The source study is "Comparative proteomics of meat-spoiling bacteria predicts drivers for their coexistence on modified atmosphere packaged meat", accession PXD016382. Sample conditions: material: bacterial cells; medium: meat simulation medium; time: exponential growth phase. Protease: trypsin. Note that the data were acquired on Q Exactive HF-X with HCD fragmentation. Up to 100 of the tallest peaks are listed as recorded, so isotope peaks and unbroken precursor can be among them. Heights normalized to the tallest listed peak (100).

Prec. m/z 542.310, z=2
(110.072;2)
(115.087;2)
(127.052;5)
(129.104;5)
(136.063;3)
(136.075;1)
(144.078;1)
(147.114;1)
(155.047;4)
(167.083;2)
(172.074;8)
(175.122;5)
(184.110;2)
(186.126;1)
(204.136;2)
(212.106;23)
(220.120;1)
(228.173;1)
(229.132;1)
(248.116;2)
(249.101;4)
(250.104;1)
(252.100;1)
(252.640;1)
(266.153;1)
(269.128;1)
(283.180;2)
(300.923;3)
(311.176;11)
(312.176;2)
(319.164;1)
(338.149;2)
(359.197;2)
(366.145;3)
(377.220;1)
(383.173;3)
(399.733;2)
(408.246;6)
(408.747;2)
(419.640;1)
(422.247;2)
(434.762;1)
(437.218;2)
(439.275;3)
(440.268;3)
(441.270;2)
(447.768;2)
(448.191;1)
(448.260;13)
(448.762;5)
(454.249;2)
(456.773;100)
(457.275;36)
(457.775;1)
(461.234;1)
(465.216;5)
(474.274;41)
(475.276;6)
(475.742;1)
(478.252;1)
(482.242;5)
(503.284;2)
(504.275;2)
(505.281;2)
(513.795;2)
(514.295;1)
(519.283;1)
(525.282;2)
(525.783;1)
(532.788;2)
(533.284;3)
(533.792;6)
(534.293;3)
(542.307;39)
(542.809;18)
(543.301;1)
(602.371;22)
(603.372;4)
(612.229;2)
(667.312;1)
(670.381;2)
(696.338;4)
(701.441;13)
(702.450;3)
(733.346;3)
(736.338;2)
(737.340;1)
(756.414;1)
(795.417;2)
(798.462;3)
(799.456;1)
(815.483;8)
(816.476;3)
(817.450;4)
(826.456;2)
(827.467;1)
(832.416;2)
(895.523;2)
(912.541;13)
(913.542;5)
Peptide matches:
  GNPNVKPTTR - 99%
Molecular formula: C45H78N16O15
Share of listed intensity explained: 80%
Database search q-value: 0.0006
Specificity: one end was not made by the enzyme
Annotation: y1 175.12, y3 377.22, y4 474.27, y5 602.37, y6 701.44, y7 815.48, y7(2+) 408.25, y8 912.54, y8(2+) 456.77, y9(2+) 513.80, b2 172.07, b3 269.13, b4 383.17, b5 482.24, y7-NH3 798.46, y7-NH3(2+) 399.73, y8-H2O(2+) 447.77, y8-NH3(2+) 448.26, y9-NH3(2+) 505.28, b2-NH3 155.05, b3-NH3 252.10, b4-NH3 366.15, b5-NH3 465.22, a2 144.08, a5 454.25, prec-NH3(2+) 533.79, prec(2+) 542.31, int NP-CO 184.11, int NP 212.11, int VK 228.17, int PNV 311.18, int PNVK 439.28, int PNV M+1 312.18, y7(2+) M+1 408.75, y8-NH3(2+) M+1 448.76, y8(2+) M+1 457.28, y8(2+) M+2 457.78, y4 M+1 475.28, y9(2+) M+1 514.30, prec-NH3(2+) M+1 534.29, prec(2+) M+1 542.81, y5 M+1 603.37, y6 M+1 702.45, y8 M+1 913.54